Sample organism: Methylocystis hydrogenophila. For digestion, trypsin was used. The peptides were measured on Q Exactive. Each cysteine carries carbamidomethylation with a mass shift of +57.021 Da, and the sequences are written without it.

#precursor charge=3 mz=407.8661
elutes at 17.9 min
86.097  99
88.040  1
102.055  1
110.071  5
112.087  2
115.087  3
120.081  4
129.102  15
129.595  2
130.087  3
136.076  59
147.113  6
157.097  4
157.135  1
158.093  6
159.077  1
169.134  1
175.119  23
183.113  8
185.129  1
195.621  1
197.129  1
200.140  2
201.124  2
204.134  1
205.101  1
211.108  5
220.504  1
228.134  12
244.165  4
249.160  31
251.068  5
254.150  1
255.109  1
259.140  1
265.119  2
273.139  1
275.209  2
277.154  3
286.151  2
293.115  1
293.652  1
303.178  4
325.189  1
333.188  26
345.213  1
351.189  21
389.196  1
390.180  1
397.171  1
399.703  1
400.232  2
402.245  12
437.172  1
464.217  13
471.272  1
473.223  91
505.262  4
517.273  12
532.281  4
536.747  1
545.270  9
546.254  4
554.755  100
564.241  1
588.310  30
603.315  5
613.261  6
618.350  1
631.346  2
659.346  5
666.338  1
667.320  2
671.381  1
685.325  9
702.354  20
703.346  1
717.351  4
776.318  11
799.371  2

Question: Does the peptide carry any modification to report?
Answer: None.

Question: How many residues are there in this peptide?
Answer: Residues: 10.

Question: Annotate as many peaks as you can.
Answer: y9++ 554.76 | immonium L/I 86.10 | y8++ 473.22 | immonium Y 136.08 | a2 249.16 | y3 333.19 | y1 175.12 | y6++ 351.19 | y8-H2O++ 464.22 | y5 545.27 | y1-NH3 158.09 | b2 277.15 | internal-YE-CO 265.12 | immonium R-NH3 112.09 | y7-NH3 799.37 | internal-YEDR 564.24 | internal-YE 293.12 | y5++ 273.14 | internal-TG 159.08 | immonium E 102.06 | immonium D 88.04

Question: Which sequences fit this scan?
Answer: LYEDRPDTGR
Match probability: 99%
Probably co-isolated: GVAAGVEGR (2+, m/z 408.22): b2 157.10 | b3 228.13 | y5 517.27 | y6 588.31 | y7 659.35